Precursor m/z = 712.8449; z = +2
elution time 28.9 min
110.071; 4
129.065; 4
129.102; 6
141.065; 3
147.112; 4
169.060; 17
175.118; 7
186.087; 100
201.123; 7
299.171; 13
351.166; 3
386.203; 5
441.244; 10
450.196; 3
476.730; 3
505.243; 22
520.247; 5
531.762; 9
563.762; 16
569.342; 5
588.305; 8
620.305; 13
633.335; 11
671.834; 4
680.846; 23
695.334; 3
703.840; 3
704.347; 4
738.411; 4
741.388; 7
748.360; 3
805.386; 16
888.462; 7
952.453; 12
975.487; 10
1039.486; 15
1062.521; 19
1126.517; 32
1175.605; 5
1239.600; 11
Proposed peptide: GQISSFGDKPGGM[Oxidation]K (0.99)
Molecular formula: C60H97N17O21S
Calculated monoisotopic mass: 1423.6766 Da
Precursor mass error: -0.9 ppm
Explained intensity: 90%
Bond coverage: 10 of 13
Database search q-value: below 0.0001
Protein's organism: Marchantia polymorpha
Stretches of unproven order: G1-Q2, P10-G11, G12-M13
Annotation:
186.087	b(2)
1126.517	y(11)
680.846	precursor-CH4SO++
505.243	y(5)
1062.521	y(11)-CH4SO
169.060	b(2)-NH3
805.386	y(8)
563.762	y(11)++
1039.486	y(10)
299.171	b(3)
620.305	b(6)
952.453	y(9)
1239.600	y(12)
633.335	y(6)
975.487	y(10)-CH4SO
441.244	y(5)-CH4SO
531.762	y(11)-CH4SO++
741.388	y(8)-CH4SO
201.123	internal IS
129.102	y(1)-H2O
386.203	b(4)
520.247	y(10)++
1175.605	y(12)-CH4SO
569.342	y(6)-CH4SO
704.347	precursor-H2O++ isotope
147.112	y(1)
703.840	precursor-H2O++
748.360	y(7)
351.166	y(3)
476.730	y(9)++

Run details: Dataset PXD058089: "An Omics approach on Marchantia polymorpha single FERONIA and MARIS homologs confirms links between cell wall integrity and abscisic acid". This sample is of Marchantia polymorpha origin. The sample: run type: fraction series; material: thallus with rhizoids; pooled conditions: Tak-1, Tak-2, Mpfer-1, Mpmri-1; extract: strong cation exchange fractionation; fraction: SCX fraction 8. The digestion used trypsin. Fragmentation: HCD; instrument: Q Exactive Plus.